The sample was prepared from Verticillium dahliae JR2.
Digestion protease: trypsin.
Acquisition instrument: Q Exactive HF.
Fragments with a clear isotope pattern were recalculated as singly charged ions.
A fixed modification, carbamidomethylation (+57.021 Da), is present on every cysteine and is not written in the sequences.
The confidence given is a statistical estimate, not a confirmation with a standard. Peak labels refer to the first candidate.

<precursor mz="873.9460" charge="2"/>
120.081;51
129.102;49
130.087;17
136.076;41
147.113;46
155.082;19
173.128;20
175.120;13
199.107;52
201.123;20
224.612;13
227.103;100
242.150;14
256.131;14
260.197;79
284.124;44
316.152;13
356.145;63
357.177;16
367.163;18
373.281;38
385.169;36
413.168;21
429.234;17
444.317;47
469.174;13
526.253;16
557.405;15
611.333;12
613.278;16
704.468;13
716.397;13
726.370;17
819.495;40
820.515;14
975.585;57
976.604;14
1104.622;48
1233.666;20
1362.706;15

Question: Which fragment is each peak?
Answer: 147.11 (y1), 260.20 (y2), 373.28 (y3), 444.32 (y4), 557.41 (y5), 704.47 (y6), 819.50 (y7), 975.59 (y9), 1104.62 (y10), 1233.67 (y11), 1362.71 (y12), 256.13 (b3), 385.17 (b4), 129.10 (y1-H2O), 130.09 (y1-NH3), 367.16 (b4-H2O), 357.18 (a4), 155.08 (internal GP), 199.11 (internal PE-CO), 227.10 (internal PE), 284.12 (internal GPE), 356.15 (internal PEE), 413.17 (internal GPEE), 120.08 (imm. F)

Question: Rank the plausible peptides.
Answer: TGPEEEEGVDFLAILK (secure)

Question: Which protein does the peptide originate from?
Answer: Spermatogenesis-associated protein 20-like TRX domain-containing protein (BJF96_g6276, A0AA45AKS3), residues 172 to 187 (not unique: other genes encoding it, 1).